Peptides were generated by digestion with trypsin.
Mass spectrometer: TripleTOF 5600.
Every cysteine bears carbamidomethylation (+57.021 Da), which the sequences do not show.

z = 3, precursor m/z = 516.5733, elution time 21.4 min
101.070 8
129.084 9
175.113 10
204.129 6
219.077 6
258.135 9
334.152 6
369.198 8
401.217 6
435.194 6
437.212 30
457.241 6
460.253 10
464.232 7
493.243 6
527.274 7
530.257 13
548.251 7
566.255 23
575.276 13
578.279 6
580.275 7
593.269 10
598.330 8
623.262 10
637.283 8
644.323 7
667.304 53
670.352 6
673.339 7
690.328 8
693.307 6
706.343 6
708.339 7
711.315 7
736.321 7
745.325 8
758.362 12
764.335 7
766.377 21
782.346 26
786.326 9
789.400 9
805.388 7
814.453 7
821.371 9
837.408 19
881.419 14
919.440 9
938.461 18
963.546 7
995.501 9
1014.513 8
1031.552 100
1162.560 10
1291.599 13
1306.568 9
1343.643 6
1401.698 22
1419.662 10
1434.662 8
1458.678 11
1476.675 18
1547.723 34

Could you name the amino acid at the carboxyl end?
Arginine, i.e. R.

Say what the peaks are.
437.212: y(3) +FDR; 566.255: y(4) +E; 667.304: y(5) +T; 334.152: y(5)++; 766.377: y(6) +V; 837.408: y(7) +A; 938.461: y(8) +T; 1162.560: y(10) +SH; 1291.599: y(11) +E; 1419.662: y(12) +Q; 1476.675: y(13) +G; 711.315: b(7); 782.346: b(8) +A; 881.419: b(9) +V; 548.251: y(4)-H2O; 637.283: y(11)-H2O++; 1458.678: y(13)-H2O; 693.307: b(7)-H2O; 764.335: b(8)-H2O; 101.070: a(2); 1547.723: precursor

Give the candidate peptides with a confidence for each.
#1 AGQESHTAVTEFDR, very high

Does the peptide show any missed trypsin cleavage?
No.

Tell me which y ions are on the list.
y3, y4, y5, y6, y7, y8, y10, y11, y12 and y13.

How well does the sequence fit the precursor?
We calculate m/z 516.5743, so the error is -2.0 ppm.